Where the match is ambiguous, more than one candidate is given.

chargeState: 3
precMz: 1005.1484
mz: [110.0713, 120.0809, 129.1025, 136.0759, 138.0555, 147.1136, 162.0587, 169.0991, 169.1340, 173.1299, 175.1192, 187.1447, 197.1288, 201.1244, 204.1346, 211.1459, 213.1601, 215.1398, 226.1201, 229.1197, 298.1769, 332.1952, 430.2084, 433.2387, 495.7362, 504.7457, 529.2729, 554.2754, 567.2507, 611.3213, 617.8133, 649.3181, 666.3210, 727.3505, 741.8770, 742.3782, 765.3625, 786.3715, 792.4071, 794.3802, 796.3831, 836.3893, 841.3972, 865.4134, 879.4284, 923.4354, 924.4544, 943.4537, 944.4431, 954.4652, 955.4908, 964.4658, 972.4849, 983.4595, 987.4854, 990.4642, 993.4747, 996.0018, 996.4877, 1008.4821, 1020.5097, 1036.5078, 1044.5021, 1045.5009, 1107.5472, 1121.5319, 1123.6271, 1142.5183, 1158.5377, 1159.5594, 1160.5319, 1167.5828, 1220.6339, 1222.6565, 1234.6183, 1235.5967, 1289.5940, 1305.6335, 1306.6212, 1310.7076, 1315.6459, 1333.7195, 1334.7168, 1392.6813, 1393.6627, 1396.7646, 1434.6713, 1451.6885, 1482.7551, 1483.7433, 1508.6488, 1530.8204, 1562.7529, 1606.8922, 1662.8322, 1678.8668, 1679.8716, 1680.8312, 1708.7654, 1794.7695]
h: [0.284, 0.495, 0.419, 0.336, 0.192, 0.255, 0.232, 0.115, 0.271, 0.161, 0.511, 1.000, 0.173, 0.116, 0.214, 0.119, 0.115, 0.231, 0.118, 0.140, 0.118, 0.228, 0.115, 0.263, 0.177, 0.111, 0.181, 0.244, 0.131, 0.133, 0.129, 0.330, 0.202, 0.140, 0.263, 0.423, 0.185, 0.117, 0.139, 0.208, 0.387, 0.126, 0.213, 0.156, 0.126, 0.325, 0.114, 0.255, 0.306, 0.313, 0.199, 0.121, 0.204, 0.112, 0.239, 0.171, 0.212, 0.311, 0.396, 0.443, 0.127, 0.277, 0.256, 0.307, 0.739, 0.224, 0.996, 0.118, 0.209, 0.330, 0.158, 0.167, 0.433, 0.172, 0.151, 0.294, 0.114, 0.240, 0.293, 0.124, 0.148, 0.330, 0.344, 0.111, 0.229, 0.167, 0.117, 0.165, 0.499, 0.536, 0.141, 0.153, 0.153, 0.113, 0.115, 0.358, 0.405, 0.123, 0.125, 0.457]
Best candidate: QQGAE[Dehydrated]AVQAQQLAEGASEQALSAQEGFER - 60%; or QQGAEAVQAQQLAE[Dehydrated]GASEQALSAQEGFER - 10%; or other - 30%
These differ only in where the modification sits.
Peak annotations for the leading candidate: [(1107.5472, "y10"), (175.1192, "y1"), (120.0809, "F immonium"), (923.4354, "y8"), (1235.5967, "y11"), (1306.6212, "y25-17(2+)"), (1036.5078, "y9"), (554.2754, "y10(2+)"), (1305.6335, "b13"), (1121.5319, "b11"), (993.4747, "b10"), (794.3802, "b8"), (666.3210, "b7"), (765.3625, "y6"), (1451.6885, "y13"), (865.4134, "b9"), (1562.7529, "b16"), (1234.6183, "b12"), (567.2507, "b6"), (836.3893, "y7"), (1708.7654, "y16"), (226.1201, "y3(2+)"), (1434.6713, "b14")]

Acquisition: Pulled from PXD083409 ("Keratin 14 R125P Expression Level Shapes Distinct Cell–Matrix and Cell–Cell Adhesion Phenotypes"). Biological source: Homo sapiens. The sample: material: integrin adhesion complexes from keratinocytes; time: 72 h culture; extract: DTBP-crosslinked integrin adhesion complex isolation, in-gel trypsin digestion. The proteins underwent trypsin digestion. Acquisition instrument: Q Exactive HF.